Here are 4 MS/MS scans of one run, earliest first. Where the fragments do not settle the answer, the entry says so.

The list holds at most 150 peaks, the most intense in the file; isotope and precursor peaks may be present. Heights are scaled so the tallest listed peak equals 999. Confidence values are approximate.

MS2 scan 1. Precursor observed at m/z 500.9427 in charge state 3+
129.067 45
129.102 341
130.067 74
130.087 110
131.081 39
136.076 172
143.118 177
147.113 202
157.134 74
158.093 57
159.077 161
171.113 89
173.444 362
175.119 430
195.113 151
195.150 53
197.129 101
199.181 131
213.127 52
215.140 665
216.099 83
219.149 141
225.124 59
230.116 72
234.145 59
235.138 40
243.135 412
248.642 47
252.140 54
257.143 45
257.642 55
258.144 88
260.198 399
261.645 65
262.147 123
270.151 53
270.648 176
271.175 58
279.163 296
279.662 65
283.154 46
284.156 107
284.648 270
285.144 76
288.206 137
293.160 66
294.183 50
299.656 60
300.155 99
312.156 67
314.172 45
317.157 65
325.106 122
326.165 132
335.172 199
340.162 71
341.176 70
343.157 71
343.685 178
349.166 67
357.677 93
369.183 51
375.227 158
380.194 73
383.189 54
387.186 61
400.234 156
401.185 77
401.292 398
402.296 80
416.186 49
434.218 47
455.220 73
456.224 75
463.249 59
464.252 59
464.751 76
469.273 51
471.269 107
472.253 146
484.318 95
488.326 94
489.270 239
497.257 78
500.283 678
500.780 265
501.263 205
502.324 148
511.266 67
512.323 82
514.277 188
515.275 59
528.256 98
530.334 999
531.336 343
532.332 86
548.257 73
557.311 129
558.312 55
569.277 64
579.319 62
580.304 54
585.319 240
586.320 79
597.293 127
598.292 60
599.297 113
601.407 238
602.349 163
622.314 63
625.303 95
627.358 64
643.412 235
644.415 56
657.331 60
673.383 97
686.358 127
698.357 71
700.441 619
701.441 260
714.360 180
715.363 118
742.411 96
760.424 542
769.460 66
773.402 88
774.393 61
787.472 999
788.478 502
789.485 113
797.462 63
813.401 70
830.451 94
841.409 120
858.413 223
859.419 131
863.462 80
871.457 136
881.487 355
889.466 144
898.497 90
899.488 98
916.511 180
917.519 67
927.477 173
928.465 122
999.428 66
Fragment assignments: 175.119 = y1; 288.206 = y2; 401.292 = y3; 530.334 = y4; 643.412 = y5; 700.441 = y6; 787.472 = y7; 916.511 = y8; 400.234 = b3; 514.277 = b4; 257.642 = b4++; 585.319 = b5; 293.160 = b5++; 714.360 = b6; 357.677 = b6++; 858.413 = b8; 158.093 = y1-NH3; 271.175 = y2-NH3; 512.323 = y4-H2O; 769.460 = y7-H2O; 898.497 = y8-H2O; 899.488 = y8-NH3; 497.257 = b4-NH3; 284.156 = b5-H2O++; 284.648 = b5-NH3++; 349.166 = b6-NH3++; 686.358 = a6; 402.296 = y3 iso1; 531.336 = y4 iso1; 586.320 = b5 iso1; 644.415 = y5 iso1; 701.441 = y6 iso1; 715.363 = b6 iso1; 788.478 = y7 iso1; 789.485 = y7 iso2; 859.419 = b8 iso1; 917.519 = y8 iso1
Suggested sequence: RKN(+0.98)NAESGIELLR [85%]; else RKNN(+0.98)AESGIELLR [5%]
Modified residues: deamidation on N3

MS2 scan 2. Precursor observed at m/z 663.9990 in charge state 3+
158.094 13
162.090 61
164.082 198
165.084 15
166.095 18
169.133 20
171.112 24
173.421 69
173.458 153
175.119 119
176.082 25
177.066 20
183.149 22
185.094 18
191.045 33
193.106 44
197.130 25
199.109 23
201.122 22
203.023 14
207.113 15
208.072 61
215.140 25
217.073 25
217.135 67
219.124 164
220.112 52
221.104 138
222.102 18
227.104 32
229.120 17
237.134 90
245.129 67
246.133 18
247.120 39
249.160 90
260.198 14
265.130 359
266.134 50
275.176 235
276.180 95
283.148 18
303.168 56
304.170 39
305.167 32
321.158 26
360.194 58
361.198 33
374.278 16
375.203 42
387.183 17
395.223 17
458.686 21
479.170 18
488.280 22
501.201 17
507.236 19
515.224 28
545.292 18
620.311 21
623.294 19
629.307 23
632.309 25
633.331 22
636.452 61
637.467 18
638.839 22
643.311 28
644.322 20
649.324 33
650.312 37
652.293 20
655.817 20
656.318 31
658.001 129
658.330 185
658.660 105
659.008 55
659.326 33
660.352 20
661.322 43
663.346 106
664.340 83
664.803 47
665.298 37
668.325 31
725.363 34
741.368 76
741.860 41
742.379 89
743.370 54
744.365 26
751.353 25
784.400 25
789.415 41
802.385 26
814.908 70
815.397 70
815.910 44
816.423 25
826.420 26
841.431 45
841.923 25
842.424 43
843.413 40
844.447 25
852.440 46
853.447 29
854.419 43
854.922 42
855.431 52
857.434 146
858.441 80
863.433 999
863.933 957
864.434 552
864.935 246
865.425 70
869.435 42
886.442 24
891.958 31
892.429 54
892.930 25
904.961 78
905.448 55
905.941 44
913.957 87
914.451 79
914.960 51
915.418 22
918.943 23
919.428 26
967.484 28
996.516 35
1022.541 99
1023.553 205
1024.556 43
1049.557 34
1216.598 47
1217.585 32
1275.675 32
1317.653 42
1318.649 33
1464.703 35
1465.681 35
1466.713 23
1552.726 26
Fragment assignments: 175.119 = y1; 632.309 = y4; 857.434 = y6; 741.368 = y11++; 814.908 = y12++; 863.433 = y13++; 913.957 = y14++; 164.082 = b1; 265.130 = b2; 656.318 = b5; 158.094 = y1-NH3; 996.516 = y7-NH3; 1216.598 = y9-NH3; 1317.653 = y10-NH3; 659.326 = y10-NH3++; 1464.703 = y11-NH3; 854.419 = y13-H2O++; 904.961 = y14-H2O++; 905.448 = y14-NH3++; 247.120 = b2-H2O; 237.134 = a2; 658.001 = prec-H2O+++; 658.330 = prec-NH3+++; 171.112 = internal TP-CO; 199.109 = internal TP; 217.135 = internal PF-CO; 245.129 = internal PF; 165.084 = b1 iso1; 246.133 = internal PF iso1; 266.134 = b2 iso1; 658.660 = prec-NH3+++ iso1; 854.922 = y13-H2O++ iso1; 855.431 = y13-H2O++ iso2; 858.441 = y6 iso1; 863.933 = y13++ iso1; 864.434 = y13++ iso2; 864.935 = y13++ iso3; 914.451 = y14++ iso1; 914.960 = y14++ iso2; 1318.649 = y10-NH3 iso1
Suggested sequence: (+26.02)-HTPFFTGYRPQFYFR [80%]

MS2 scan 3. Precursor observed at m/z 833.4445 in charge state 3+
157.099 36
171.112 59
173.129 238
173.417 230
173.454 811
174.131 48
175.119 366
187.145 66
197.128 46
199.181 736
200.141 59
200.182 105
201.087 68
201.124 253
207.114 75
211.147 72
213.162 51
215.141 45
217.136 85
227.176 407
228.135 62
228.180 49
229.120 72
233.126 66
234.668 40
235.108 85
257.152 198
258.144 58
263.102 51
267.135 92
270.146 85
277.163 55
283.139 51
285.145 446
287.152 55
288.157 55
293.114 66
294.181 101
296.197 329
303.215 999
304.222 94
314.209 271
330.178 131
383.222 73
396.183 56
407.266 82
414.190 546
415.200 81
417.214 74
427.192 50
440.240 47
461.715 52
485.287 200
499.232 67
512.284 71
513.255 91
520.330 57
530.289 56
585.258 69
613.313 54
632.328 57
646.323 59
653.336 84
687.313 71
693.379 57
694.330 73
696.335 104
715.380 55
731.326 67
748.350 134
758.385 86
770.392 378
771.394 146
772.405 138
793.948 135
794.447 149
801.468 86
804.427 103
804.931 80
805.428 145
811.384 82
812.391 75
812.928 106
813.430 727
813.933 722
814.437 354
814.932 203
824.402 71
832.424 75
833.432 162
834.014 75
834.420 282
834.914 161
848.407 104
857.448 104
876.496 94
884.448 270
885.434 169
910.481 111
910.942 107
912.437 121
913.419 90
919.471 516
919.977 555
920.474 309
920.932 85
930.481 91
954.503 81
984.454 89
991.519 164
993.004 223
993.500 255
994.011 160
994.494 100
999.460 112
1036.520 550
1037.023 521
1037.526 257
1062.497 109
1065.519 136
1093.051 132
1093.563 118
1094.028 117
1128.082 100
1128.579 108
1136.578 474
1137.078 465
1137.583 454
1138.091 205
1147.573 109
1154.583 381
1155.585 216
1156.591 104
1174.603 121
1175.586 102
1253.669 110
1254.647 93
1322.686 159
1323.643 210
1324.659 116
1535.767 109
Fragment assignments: 175.119 = y1; 303.215 = y2; 770.392 = y6; 999.460 = y8; 613.313 = y10++; 1322.686 = y11; 813.430 = y13++; 919.471 = y15++; 993.004 = y16++; 1036.520 = y17++; 1093.051 = y18++; 1136.578 = y19++; 227.176 = b2; 314.209 = b3; 653.336 = y11-NH3++; 804.427 = y13-H2O++; 296.197 = b3-H2O; 199.181 = a2; 173.129 = internal LS-CO; 200.141 = internal IN-CO; 201.124 = internal LS; 207.114 = internal SF-CO; 211.147 = internal PL; 228.135 = internal IN; 235.108 = internal SF; 263.102 = internal DF; 270.146 = internal SLS-H2O; 288.157 = internal SLS; 174.131 = internal LS-CO iso1; 200.182 = a2 iso1; 228.180 = b2 iso1; 304.222 = y2 iso1; 771.394 = y6 iso1; 804.931 = y13-H2O++ iso1; 805.428 = y13-H2O++ iso2; 813.933 = y13++ iso1; 814.437 = y13++ iso2; 814.932 = y13++ iso3; 919.977 = y15++ iso1; 920.474 = y15++ iso2; 993.500 = y16++ iso1; 994.011 = y16++ iso2; 1037.023 = y17++ iso1; 1037.526 = y17++ iso2; 1137.078 = y19++ iso1; 1137.583 = y19++ iso2; 1138.091 = y19++ iso3
Suggested sequence: LLSLSFPDFRPLINN(+0.98)TNHDKR [55%]; else LLSLSFPDFRPLIN(+0.98)NTNHDKR [45%]

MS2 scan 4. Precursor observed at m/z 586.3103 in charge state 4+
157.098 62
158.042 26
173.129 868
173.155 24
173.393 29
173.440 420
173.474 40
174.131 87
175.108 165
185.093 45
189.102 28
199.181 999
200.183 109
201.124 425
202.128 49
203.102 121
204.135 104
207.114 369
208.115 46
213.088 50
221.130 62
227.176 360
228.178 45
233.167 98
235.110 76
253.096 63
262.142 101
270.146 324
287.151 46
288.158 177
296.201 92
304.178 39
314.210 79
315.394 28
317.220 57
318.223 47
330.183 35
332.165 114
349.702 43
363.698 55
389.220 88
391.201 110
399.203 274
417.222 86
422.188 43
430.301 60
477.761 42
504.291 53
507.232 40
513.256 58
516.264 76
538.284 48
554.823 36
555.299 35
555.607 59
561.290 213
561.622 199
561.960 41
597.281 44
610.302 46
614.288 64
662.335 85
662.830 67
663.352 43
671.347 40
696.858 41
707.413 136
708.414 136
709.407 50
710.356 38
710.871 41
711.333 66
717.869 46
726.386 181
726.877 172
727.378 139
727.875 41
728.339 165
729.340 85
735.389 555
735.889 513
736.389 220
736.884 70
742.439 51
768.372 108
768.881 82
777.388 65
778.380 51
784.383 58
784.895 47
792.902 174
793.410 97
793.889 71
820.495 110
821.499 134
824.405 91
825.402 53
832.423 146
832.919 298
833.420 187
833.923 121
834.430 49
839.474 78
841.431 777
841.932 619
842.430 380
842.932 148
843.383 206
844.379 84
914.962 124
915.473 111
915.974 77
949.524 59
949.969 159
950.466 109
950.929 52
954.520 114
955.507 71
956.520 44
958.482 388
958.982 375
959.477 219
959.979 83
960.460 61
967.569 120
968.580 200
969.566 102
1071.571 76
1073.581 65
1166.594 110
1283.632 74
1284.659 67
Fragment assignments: 262.142 = y2; 399.203 = y3; 513.256 = y4; 614.288 = y5; 728.339 = y6; 843.383 = y7; 422.188 = y7++; 1166.594 = y10; 735.389 = y12++; 792.902 = y13++; 841.431 = y14++; 561.290 = y14+++; 914.962 = y15++; 610.302 = y15+++; 958.482 = y16++; 227.176 = b2; 314.210 = b3; 726.386 = y12-H2O++; 726.877 = y12-NH3++; 784.383 = y13-NH3++; 832.423 = y14-H2O++; 832.919 = y14-NH3++; 949.969 = y16-NH3++; 296.201 = b3-H2O; 199.181 = a2; 173.129 = internal LS-CO; 185.093 = internal PD-CO; 201.124 = internal LS; 207.114 = internal SF-CO; 213.088 = internal PD; 235.110 = internal SF; 253.096 = internal HD; 270.146 = internal SLS-H2O; 288.158 = internal SLS; 304.178 = internal FR; 332.165 = internal SFP; 507.232 = internal FPDF; 516.264 = internal PDFR; 200.183 = a2 iso1; 202.128 = internal LS iso1; 208.115 = internal SF-CO iso1; 228.178 = b2 iso1; 561.622 = y14+++ iso1; 561.960 = y14+++ iso2; 727.378 = y12-NH3++ iso1; 727.875 = y12-NH3++ iso2; 729.340 = y6 iso1; 735.889 = y12++ iso1; 736.389 = y12++ iso2; 736.884 = y12++ iso3; 793.410 = y13++ iso1; 833.420 = y14-NH3++ iso1; 833.923 = y14-NH3++ iso2; 834.430 = y14-NH3++ iso3; 841.932 = y14++ iso1; 842.430 = y14++ iso2; 842.932 = y14++ iso3; 844.379 = y7 iso1; 950.466 = y16-NH3++ iso1; 958.982 = y16++ iso1; 959.477 = y16++ iso2; 959.979 = y16++ iso3
Suggested sequence: LLSLSFPDFRPLIN(+0.98)NTNHDK [98%]
Modified residues: deamidation on N14
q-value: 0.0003

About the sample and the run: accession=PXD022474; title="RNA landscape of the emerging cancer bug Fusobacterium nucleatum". Sample organism: Fusobacterium nucleatum subsp. nucleatum ATCC 23726. Experimental condition: strain: ATCC 23726. Protein digestion was performed with trypsin. Instrument: Orbitrap Fusion (fragmentation by HCD).